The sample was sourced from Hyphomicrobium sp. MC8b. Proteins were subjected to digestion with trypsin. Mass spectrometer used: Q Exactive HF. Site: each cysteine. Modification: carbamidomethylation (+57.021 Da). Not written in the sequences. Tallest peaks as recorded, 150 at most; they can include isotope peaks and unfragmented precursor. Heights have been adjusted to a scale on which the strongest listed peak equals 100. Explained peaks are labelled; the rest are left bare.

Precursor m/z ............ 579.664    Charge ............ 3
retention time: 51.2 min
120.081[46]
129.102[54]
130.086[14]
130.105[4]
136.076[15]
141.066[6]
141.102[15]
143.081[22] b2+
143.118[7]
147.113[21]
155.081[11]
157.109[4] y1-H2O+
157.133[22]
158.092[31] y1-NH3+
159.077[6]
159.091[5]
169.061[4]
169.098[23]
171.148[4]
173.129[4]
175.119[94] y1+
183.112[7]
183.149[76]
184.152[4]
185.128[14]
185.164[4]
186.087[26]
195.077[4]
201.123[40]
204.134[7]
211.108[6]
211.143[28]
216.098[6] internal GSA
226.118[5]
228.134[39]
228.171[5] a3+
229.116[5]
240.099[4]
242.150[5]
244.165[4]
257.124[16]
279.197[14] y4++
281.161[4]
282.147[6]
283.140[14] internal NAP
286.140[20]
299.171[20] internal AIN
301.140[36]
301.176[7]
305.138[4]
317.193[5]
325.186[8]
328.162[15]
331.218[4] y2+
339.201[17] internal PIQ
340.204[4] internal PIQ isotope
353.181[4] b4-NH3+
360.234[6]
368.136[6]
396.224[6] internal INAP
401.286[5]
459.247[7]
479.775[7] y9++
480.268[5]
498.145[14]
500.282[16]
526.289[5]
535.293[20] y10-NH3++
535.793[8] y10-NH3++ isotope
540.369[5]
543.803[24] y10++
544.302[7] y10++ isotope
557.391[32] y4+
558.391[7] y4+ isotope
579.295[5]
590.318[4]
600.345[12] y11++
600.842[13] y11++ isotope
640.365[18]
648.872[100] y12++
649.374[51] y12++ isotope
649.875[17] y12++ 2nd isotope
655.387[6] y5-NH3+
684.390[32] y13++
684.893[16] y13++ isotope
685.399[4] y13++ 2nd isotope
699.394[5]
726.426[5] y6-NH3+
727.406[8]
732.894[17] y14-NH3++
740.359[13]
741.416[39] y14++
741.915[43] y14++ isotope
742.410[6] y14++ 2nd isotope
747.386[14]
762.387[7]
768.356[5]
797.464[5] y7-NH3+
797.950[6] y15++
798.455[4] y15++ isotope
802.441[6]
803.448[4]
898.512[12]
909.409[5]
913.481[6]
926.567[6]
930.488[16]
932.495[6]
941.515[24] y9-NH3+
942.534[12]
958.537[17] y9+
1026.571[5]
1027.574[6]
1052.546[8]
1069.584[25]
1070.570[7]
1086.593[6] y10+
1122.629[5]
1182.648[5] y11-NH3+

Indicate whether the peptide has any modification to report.
Negative.

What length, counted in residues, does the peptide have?
Residues: 17.

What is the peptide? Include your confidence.
AAINAPIQGSAADIIRR (prob. 99%)

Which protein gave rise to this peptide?
DNA polymerase I (polA, A0A1I7NPU7, Hyphomicrobium facile), residues 903 to 919; the same sequence is also encoded elsewhere (other genes: 1).